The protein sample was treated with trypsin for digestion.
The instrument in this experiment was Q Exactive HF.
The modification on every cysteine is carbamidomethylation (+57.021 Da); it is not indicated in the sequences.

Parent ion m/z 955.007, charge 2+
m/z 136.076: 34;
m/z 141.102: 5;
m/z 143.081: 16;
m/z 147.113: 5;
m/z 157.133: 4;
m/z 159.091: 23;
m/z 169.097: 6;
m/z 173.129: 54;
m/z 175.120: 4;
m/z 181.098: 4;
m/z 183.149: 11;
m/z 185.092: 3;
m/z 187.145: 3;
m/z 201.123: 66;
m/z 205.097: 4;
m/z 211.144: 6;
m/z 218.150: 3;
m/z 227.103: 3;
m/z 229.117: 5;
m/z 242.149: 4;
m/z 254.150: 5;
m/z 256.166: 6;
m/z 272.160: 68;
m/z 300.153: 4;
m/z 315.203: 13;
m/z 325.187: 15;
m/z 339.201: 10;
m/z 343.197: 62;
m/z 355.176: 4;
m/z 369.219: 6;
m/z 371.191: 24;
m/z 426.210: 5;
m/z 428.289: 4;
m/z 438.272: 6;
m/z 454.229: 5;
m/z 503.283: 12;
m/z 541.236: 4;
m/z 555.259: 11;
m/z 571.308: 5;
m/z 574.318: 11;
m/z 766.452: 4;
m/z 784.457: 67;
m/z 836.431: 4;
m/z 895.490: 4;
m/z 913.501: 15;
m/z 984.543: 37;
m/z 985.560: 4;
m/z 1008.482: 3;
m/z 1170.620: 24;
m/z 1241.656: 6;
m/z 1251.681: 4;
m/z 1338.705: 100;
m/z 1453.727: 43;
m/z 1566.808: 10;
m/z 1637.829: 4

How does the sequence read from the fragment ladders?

The precursor is at m/z 955.007, its charge is 2+, and its neutral mass is 1907.999 Da.

y series, read from the C-terminus, starting from water plus a proton (19.018):
y1 147.113: +128.095 = K
y2 218.150: +71.037 = A
y 503.283: +285.133 = a gap that may be E + R, or V + W (this step gives no order)
y 574.318: +71.035 = A
y 784.457: +210.139 = a gap that may be L/I + P (this step gives no order)
y 913.501: +129.044 = E
y 984.543: +71.042 = A
y 1170.620: +186.077 = W
y 1241.656: +71.036 = A
y 1338.705: +97.049 = P
y 1453.727: +115.022 = D
y 1566.808: +113.081 = L/I
Delta mass, final y ion to intact peptide (MH+): 342.20 = a gap that may be R + W (this step gives no order)

From a start of one proton (1.007), the b ions read from the N-terminal end:
b2 201.123: +200.116 = a gap that may be L/I + S, or T + V (this step gives no order)
b3 272.160: +71.037 = A
b4 343.197: +71.037 = A
b6 571.308: +228.111 = a gap that may be D + L/I, or E + V, or M + P (this step gives no order)

Sequence with mass gaps: {200.116}AALDPAWAE{210.139}A{285.133}AK. Read L as L or I.

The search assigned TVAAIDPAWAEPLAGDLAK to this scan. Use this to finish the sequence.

The gap of 200.116 is TV, calculated 200.116.
The gap of 210.139 is PL, calculated 210.137.
The gap of 285.133 is GDL, calculated 285.132.
The whole peptide comes to 1907.999 Da, against 1907.999 measured.

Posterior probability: 0.99
Matched peaks: [(1338.705, "y13"), (272.160, "b3"), (784.457, "y8"), (201.123, "b2"), (343.197, "b4"), (173.129, "a2"), (1453.727, "y14"), (984.543, "y10"), (1170.620, "y11"), (371.191, "internal-AAID"), (159.091, "Imm-W"), (143.081, "internal-AA"), (913.501, "y9"), (325.187, "b4-H2O"), (315.203, "a4"), (503.283, "y5"), (555.259, "internal-PAWAE"), (183.149, "internal-PL-CO"), (574.318, "y6"), (1566.808, "y15"), (339.201, "internal-PLAG"), (169.097, "internal-PA"), (256.166, "internal-AAI"), (1241.656, "y12"), (438.272, "b5-H2O"), (211.144, "internal-PL"), (254.150, "b3-H2O"), (147.113, "y1"), (571.308, "b6"), (454.229, "internal-PLAGD"), (141.102, "internal-PA-CO"), (229.117, "internal-ID"), (895.490, "y9-H2O"), (242.149, "internal-VAA"), (300.153, "internal-AID"), (355.176, "internal-PAW"), (766.452, "y8-H2O"), (218.150, "y2"), (227.103, "internal-EP")]